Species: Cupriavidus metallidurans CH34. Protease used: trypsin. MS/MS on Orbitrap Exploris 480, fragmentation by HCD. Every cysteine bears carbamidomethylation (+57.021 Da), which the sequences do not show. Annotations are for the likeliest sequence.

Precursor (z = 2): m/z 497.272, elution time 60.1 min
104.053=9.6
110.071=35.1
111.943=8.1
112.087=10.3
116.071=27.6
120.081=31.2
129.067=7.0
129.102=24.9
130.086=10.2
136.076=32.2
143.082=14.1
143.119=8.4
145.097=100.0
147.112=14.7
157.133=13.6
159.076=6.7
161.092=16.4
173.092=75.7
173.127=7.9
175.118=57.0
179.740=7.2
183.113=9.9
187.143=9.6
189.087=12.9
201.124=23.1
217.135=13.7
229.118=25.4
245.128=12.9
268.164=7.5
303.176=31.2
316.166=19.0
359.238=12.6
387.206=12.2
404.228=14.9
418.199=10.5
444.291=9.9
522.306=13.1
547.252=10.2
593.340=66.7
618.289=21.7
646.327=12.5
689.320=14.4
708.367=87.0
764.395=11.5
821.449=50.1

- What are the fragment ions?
  112.087: imm R-NH3; 136.076: imm Y; 145.097: a2; 173.092: b2; 175.118: y1; 201.124: LD-CO internal; 229.118: LD internal; 268.164: b3-H2O; 359.238: y3; 522.306: y4; 593.340: y5; 708.367: y6; 821.449: y7

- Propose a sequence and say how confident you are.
  TALDAYALR
Match confidence: firm
Runners-up: nothing close

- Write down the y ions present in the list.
  y1, y3, y4, y5, y6 and y7.

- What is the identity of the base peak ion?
  Peak m/z 145.097 -> a2: the first 2 residues (TA), charge 1+, minus CO.